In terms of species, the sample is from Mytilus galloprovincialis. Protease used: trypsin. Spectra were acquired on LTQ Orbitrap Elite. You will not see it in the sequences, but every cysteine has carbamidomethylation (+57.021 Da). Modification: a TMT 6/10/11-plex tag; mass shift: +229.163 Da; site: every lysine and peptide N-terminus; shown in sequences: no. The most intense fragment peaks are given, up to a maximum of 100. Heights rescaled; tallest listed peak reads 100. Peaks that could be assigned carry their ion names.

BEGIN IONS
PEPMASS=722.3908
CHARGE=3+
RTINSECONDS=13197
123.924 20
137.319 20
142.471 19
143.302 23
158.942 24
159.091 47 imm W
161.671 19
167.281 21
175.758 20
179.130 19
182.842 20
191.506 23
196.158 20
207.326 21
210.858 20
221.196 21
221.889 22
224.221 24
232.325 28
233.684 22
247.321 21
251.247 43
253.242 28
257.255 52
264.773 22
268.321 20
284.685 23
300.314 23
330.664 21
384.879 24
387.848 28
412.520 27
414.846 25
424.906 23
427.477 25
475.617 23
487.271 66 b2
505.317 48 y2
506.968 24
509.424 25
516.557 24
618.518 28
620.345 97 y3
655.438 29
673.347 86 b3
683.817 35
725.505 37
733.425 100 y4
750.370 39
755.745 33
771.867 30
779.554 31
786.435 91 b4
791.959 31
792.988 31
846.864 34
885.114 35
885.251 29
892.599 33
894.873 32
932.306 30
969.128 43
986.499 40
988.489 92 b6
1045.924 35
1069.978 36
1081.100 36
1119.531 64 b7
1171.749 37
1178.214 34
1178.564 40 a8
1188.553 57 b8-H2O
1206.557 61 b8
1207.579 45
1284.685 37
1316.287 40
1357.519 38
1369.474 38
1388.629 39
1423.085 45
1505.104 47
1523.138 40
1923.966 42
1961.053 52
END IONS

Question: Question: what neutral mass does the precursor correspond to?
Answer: 2164.151 Da, where the mass equals 3 times (m/z − 1.00728).

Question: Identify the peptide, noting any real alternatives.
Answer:
* EQWLSDMSLILDEK: high, 99%

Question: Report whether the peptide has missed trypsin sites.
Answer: No.

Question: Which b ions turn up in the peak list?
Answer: b2, b3, b4, b6, b7 and b8.

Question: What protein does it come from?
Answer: Spectrin beta (MGAL_10B018928, A0A8B6F9T9), residues 452 to 465.

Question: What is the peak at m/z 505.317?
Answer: The signal at m/z 505.317 corresponds to y2, namely the last 2 residues (EK), charge 1+.